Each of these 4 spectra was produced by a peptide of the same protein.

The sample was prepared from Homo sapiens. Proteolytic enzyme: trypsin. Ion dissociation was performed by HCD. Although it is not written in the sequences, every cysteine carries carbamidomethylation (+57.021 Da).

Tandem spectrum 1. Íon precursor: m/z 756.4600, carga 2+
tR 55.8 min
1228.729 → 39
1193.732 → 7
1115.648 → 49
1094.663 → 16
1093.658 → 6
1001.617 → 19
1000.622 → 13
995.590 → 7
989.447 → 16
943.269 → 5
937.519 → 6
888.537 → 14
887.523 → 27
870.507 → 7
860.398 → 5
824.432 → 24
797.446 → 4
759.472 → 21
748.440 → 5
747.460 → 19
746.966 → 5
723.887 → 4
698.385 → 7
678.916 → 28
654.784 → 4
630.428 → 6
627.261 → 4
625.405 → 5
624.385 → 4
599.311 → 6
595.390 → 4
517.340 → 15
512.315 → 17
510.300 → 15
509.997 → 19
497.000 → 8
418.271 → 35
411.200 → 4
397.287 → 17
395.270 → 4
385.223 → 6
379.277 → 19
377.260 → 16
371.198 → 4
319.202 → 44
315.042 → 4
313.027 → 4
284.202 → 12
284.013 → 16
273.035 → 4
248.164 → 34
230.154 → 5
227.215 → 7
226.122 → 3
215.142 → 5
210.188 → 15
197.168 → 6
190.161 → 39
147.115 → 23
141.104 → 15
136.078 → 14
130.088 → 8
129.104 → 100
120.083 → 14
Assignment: [Acetyl]-LKLDLQELVVATK
ID confidence: high, 99%
Peak annotations:
129.10 → y1-H2O+
130.09 → y1-NH3+
147.12 → y1+
230.15 → y2-H2O+
248.16 → y2+
284.20 → b2+
319.20 → y3+
371.20 → internal-LQE
379.28 → b3-H2O+
397.29 → b3+
418.27 → y4+
512.32 → b4+
517.34 → y5+
625.41 → b5+
630.43 → y6+
678.92 → y12++
747.46 → prec-H2O++
759.47 → y7+
870.51 → y8-NH3+
887.52 → y8+
995.59 → b8+
1000.62 → y9+
1094.66 → b9+
1115.65 → y10+
1193.73 → b10+
1228.73 → y11+

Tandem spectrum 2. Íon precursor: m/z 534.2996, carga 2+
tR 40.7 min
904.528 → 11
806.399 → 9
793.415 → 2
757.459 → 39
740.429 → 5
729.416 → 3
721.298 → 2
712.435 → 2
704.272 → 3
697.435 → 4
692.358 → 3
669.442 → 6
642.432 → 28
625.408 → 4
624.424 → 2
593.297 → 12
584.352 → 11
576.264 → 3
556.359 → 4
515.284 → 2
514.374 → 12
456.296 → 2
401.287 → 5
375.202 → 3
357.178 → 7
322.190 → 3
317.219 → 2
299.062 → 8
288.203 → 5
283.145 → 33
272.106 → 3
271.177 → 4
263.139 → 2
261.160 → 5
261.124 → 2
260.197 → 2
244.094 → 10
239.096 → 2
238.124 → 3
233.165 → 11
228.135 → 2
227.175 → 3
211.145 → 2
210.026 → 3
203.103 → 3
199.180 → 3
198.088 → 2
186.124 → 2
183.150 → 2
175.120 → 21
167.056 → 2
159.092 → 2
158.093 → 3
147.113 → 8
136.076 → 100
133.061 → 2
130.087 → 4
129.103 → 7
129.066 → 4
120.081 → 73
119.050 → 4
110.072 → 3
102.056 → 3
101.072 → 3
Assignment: YFN[Deamidated]QLILR
ID confidence: high, 99%
Peak annotations:
101.07 → immonium Q
120.08 → immonium F
136.08 → immonium Y
158.09 → y1-NH3+
175.12 → y1+
199.18 → internal-LI-CO
227.18 → internal-LI
244.09 → internal-N[Deamidated]Q
271.18 → y2-NH3+
283.15 → a2+
288.20 → y2+
357.18 → internal-N[Deamidated]QL
401.29 → y3+
514.37 → y4+
625.41 → y5-NH3+
642.43 → y5+
740.43 → y6-NH3+
757.46 → y6+
904.53 → y7+

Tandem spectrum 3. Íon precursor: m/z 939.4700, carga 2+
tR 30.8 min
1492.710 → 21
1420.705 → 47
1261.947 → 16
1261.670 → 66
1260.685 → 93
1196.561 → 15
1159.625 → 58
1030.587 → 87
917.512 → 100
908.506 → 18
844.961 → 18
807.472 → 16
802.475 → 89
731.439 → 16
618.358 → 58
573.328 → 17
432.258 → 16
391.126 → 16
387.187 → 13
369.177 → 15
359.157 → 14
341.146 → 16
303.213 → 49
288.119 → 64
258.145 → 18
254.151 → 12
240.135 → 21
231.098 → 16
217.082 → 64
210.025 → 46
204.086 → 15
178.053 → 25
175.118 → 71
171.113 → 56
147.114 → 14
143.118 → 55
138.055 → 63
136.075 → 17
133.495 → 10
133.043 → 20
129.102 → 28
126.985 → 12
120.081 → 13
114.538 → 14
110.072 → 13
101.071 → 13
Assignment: AVSEACTEIDAISVEKR
ID confidence: high, 99%
Peak annotations:
133.04 → immonium C(cam)
143.12 → a2+
171.11 → b2+
175.12 → y1+
217.08 → internal-SE
231.10 → internal-TE
240.14 → b3-H2O+
258.15 → b3+
288.12 → internal-SEA
303.21 → y2+
369.18 → b4-H2O+
387.19 → b4+
391.13 → internal-CTE
432.26 → y3+
618.36 → y5+
731.44 → y6+
802.48 → y7+
917.51 → y8+
1030.59 → y9+
1159.63 → y10+
1260.69 → y11+
1420.71 → y12+

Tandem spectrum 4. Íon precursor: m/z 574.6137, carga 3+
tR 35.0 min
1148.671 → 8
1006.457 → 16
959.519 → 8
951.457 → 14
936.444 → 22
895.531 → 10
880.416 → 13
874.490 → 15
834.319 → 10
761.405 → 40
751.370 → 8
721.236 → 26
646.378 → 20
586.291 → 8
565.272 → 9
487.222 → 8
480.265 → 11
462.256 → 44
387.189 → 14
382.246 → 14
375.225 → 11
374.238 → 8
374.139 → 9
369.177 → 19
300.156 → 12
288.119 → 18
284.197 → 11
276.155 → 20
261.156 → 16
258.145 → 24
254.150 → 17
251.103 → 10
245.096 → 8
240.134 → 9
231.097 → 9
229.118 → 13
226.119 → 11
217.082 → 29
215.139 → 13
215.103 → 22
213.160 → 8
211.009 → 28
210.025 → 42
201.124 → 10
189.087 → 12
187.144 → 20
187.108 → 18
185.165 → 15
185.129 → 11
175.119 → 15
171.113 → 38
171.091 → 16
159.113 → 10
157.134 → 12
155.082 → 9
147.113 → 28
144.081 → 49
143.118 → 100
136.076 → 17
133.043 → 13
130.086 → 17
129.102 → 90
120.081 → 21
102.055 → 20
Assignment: AVSEACTEIDAISVEK
ID confidence: high, 99%
Peak annotations:
102.06 → immonium E
129.10 → y1-H2O+
130.09 → y1-NH3+
133.04 → immonium C(cam)
143.12 → a2+
147.11 → y1+
171.11 → b2+
240.13 → b3-H2O+
258.15 → b3+
276.16 → y2+
288.12 → internal-SEA
300.16 → internal-IDA
369.18 → b4-H2O+
375.23 → y3+
387.19 → b4+
462.26 → y4+
646.38 → y6+
761.41 → y7+
874.49 → y8+

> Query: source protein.
Coiled-coil domain-containing protein 40 (CCDC40, Q4G0X9).

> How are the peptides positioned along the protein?
LKLDLQELVVATK (306-318), AVSEACTEIDAISVEK (477-492), AVSEACTEIDAISVEKR (477-493), YFNQLILR (648-655).

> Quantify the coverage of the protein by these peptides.
Together they cover 38 out of 1142 residues (3%).